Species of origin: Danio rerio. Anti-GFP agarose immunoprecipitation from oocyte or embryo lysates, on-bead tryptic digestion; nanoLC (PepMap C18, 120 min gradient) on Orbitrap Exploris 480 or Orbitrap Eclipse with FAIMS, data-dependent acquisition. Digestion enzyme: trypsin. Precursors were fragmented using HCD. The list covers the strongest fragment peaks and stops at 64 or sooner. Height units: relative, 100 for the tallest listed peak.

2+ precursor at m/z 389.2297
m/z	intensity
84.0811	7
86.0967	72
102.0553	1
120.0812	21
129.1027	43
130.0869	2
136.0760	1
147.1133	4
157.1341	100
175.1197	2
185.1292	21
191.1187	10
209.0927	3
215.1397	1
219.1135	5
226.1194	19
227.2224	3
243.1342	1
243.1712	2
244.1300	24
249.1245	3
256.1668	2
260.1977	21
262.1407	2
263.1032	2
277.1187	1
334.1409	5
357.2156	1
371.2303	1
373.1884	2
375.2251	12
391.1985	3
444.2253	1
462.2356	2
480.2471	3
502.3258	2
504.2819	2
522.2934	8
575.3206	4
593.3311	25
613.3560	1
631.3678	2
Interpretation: AIAFDKL
Estimated probability: 95%
Alternative assignments: none
Molecular formula: C37H60N8O10 | Calculated mass: 776.4432 Da | Precursor mass error: +2.1 ppm | Bonds covered: 4 of 6 | Specificity: one end was not made by the enzyme | Order not fixed by the main ion series: A1-I2, K6-L7
Identified fragments:
84.0811	7	K-NH3 immonium
86.0967	72	L/I immonium
102.0553	1	?
120.0812	21	F immonium
129.1027	43	?
130.0869	2	?
136.0760	1	?
147.1133	4	?
157.1341	100	a2
175.1197	2	?
185.1292	21	b2
191.1187	10	internal AF-CO
209.0927	3	?
215.1397	1	?
219.1135	5	internal AF
226.1194	19	?
227.2224	3	?
243.1342	1	?
243.1712	2	y2-NH3
244.1300	24	internal DK
249.1245	3	?
256.1668	2	b3
260.1977	21	y2
262.1407	2	?
263.1032	2	internal FD
277.1187	1	?
334.1409	5	internal AFD
357.2156	1	y3-H2O
371.2303	1	?
373.1884	2	?
375.2251	12	y3
391.1985	3	internal FDK
444.2253	1	?
462.2356	2	internal AFDK
480.2471	3	?
502.3258	2	?
504.2819	2	y4-H2O
522.2934	8	y4
575.3206	4	y5-H2O
593.3311	25	y5
613.3560	1	?
631.3678	2	?